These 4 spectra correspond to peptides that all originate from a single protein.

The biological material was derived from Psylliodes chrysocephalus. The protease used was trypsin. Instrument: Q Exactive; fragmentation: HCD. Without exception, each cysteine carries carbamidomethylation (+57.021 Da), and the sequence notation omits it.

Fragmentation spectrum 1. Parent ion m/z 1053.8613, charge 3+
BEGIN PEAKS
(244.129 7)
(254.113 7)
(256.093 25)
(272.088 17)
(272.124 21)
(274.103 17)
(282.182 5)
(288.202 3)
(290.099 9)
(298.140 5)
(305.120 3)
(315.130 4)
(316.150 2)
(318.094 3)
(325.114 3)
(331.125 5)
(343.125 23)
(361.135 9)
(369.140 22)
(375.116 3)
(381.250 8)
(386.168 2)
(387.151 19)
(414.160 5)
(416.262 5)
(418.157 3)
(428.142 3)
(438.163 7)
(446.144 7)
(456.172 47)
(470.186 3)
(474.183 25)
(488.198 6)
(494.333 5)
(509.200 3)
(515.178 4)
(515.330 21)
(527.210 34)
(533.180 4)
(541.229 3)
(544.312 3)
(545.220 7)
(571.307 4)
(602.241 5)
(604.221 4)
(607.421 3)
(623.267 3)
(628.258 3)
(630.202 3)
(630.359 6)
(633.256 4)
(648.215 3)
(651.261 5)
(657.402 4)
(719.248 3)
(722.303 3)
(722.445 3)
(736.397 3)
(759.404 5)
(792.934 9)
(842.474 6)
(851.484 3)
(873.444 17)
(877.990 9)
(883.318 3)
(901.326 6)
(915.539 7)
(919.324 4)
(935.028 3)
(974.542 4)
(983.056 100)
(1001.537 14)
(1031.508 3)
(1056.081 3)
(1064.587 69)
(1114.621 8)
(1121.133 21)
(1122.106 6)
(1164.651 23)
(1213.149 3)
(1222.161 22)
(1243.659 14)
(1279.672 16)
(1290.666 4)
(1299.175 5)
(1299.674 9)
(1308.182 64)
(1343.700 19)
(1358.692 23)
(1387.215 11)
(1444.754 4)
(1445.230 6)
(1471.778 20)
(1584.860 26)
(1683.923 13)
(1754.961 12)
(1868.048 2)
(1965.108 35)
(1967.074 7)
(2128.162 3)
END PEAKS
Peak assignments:
288.202 → y2
416.262 → y3
515.330 → y4
630.359 → y5
759.404 → y6
873.444 → y7
1001.537 → y8
1114.621 → y9
1243.659 → y10
1358.692 → y11
1471.778 → y12
736.397 → y12++
1584.860 → y13
792.934 → y13++
1683.923 → y14
842.474 → y14++
1754.961 → y15
877.990 → y15++
1868.048 → y16
1965.108 → y17
983.056 → y17++
2128.162 → y18
1064.587 → y18++
1121.133 → y19++
1164.651 → y20++
1222.161 → y21++
1279.672 → y22++
1308.182 → y23++
1343.700 → y24++
1387.215 → y25++
272.124 → b3
387.151 → b4
474.183 → b5
545.220 → b6
602.241 → b7
919.324 → b10
974.542 → y17-NH3++
1056.081 → y18-NH3++
1213.149 → y21-H2O++
1299.175 → y23-H2O++
1299.674 → y23-NH3++
254.113 → b3-H2O
369.140 → b4-H2O
456.172 → b5-H2O
527.210 → b6-H2O
901.326 → b10-H2O
244.129 → a3
256.093 → int ASD-H2O
272.088 → int SDS-H2O
274.103 → int ASD
282.182 → int PIA
290.099 → int SDS
298.140 → int DSL-H2O
316.150 → int DSL
318.094 → int DDS
331.125 → int DSAG
361.135 → int ASDS
375.116 → int GDDS
381.250 → int PIAV
494.333 → int PIAVL
607.421 → int PIAVLI
Best match: (ac)-AASDSAGDDSLYPIAVLIDELKNEDVQLR (very high)

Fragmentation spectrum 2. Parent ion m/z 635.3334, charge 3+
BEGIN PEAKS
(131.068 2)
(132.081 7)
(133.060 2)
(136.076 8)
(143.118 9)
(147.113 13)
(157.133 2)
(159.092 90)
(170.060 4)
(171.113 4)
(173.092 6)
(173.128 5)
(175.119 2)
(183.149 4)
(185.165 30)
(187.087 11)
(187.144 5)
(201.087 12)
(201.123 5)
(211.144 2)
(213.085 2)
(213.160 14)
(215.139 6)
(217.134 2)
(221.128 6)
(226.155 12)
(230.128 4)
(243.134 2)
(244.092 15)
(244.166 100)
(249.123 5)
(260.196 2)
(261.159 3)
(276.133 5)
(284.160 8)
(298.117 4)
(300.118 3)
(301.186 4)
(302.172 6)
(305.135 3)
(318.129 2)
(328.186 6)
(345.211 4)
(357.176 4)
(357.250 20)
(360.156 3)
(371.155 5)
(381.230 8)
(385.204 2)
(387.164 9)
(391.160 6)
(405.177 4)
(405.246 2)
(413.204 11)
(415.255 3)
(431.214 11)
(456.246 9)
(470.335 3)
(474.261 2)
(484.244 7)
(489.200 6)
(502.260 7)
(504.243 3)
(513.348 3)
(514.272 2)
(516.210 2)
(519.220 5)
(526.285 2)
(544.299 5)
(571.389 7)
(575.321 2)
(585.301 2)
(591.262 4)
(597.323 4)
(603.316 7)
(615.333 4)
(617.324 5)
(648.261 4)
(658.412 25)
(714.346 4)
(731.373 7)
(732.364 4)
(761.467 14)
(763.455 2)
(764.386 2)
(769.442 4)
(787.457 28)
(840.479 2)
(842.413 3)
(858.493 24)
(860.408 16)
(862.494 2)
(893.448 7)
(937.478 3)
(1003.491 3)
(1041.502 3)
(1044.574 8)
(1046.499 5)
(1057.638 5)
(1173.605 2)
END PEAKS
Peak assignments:
147.113 → y1
244.166 → y2
357.250 → y3
470.335 → y4
658.412 → y6
787.457 → y7
858.493 → y8
1044.574 → y9
1173.605 → y10
213.160 → b2
328.186 → b3
456.246 → b4
603.316 → b5
731.373 → b7
860.408 → b8
1046.499 → b9
226.155 → y2-H2O
769.442 → y7-H2O
840.479 → y8-H2O
514.272 → y9-NH3++
585.301 → b5-H2O
714.346 → b7-NH3
842.413 → b8-H2O
185.165 → a2
575.321 → a5
173.092 → int AE-CO
183.149 → int IP-CO
187.144 → int TI-CO
201.087 → int AE
211.144 → int IP
215.139 → int TI
244.092 → int DQ
276.133 → int QF
284.160 → int STI-H2O
300.118 → int EST-H2O
302.172 → int STI
318.129 → int EST
387.164 → int AEW
391.160 → int DQF
405.177 → int FGAE
415.255 → int STII
431.214 → int ESTI
516.210 → int EWAE
159.092 → W immonium
Best match: LVDQFGAEWAESTIIPK (very high)

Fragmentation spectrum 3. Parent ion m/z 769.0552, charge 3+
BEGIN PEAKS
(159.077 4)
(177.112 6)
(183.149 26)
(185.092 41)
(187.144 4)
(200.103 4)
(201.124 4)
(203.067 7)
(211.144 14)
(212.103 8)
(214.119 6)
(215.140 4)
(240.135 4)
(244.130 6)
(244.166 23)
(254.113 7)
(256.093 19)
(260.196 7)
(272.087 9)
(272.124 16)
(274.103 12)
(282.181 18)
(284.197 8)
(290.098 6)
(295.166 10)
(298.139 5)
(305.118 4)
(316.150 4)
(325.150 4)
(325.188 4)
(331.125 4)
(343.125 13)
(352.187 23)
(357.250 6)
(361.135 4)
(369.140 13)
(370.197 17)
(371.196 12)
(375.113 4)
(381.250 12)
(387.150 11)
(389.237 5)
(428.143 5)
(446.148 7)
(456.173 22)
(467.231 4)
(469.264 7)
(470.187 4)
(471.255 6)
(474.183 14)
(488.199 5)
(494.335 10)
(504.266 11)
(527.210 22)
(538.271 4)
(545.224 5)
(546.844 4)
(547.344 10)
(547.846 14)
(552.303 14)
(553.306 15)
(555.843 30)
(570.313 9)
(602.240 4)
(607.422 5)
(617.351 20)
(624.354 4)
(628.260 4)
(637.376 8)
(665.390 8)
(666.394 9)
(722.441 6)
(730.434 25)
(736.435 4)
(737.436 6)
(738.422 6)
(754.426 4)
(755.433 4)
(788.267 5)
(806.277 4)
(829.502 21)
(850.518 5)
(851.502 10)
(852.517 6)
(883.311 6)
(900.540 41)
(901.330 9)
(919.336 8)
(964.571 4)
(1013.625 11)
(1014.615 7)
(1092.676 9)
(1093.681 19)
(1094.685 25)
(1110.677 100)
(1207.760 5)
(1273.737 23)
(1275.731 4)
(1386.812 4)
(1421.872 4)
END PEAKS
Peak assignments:
260.196 → y2
389.237 → y3
504.266 → y4
617.351 → y5
730.434 → y6
829.502 → y7
900.540 → y8
1013.625 → y9
1110.677 → y10
555.843 → y10++
1273.737 → y11
637.376 → y11++
1386.812 → y12
737.436 → y13++
185.092 → b2
272.124 → b3
387.150 → b4
474.183 → b5
545.224 → b6
602.240 → b7
919.336 → b10
1092.676 → y10-H2O
254.113 → b3-H2O
369.140 → b4-H2O
456.173 → b5-H2O
527.210 → b6-H2O
244.130 → a3
159.077 → int AS
183.149 → int PI-CO
201.124 → int SL
203.067 → int SD
211.144 → int PI
256.093 → int ASD-H2O
272.087 → int SDS-H2O
274.103 → int ASD
282.181 → int PIA
284.197 → int IAV
290.098 → int SDS
298.139 → int DSL-H2O
316.150 → int DSL
331.125 → int DSAG
361.135 → int ASDS
375.113 → int GDDS
381.250 → int PIAV
494.335 → int PIAVL
607.422 → int PIAVLI
Best match: (ac)-AASDSAGDDSLYPIAVLIDELK (very high)

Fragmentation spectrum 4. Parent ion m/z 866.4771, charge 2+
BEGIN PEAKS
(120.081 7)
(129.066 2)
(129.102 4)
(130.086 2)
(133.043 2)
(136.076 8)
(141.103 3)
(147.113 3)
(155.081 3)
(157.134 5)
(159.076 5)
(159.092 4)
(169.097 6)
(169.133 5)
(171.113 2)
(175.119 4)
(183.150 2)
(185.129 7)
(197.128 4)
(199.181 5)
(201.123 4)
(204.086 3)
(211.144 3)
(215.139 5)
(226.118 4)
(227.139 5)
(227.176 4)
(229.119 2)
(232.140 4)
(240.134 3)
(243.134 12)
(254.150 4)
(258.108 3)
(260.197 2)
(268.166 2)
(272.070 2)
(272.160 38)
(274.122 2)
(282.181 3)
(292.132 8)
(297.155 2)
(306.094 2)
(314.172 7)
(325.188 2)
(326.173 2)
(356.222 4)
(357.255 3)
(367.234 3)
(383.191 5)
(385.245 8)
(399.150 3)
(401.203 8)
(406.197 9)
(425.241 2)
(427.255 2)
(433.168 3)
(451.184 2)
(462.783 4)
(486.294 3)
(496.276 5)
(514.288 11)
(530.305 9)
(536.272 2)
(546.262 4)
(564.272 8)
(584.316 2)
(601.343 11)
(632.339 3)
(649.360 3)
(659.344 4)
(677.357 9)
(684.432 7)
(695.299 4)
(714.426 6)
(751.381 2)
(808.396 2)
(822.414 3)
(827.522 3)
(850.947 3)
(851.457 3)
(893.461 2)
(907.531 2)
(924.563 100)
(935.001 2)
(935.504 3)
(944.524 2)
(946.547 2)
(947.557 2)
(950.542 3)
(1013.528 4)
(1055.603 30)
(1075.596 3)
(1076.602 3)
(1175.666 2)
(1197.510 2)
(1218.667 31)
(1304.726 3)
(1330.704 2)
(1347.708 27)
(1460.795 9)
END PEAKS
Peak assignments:
175.119 → y1
232.140 → y2
530.305 → y5
601.343 → y6
714.426 → y7
924.563 → y9
462.783 → y9++
1055.603 → y10
1218.667 → y11
1347.708 → y12
1460.795 → y13
159.076 → b2
272.160 → b3
385.245 → b4
514.288 → b5
677.357 → b6
808.396 → b7
584.316 → y6-NH3
907.531 → y9-NH3
254.150 → b3-H2O
367.234 → b4-H2O
496.276 → b5-H2O
659.344 → b6-H2O
486.294 → a5
649.360 → a6
129.066 → int AG
157.134 → int AI-CO
171.113 → int LG
183.150 → int PL-CO
185.129 → int AI
199.181 → int II-CO
211.144 → int PL
215.139 → int IE-CO
227.176 → int II
243.134 → int IE
406.197 → int IEY
427.255 → int AIIE
136.076 → Y immonium
Best match: SAIIEYMPLLAGQLGR (very high)

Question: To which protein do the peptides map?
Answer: Protein phosphatase PP2A regulatory subunit A (PSYICH_LOCUS15437, A0A9P0D5U4).

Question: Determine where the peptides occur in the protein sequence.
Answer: AASDSAGDDSLYPIAVLIDELK (2-23), AASDSAGDDSLYPIAVLIDELKNEDVQLR (2-30), SAIIEYMPLLAGQLGR (423-438), LVDQFGAEWAESTIIPK (471-487).

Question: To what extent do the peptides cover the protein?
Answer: The protein has 599 residues and they cover 62 of them (10%).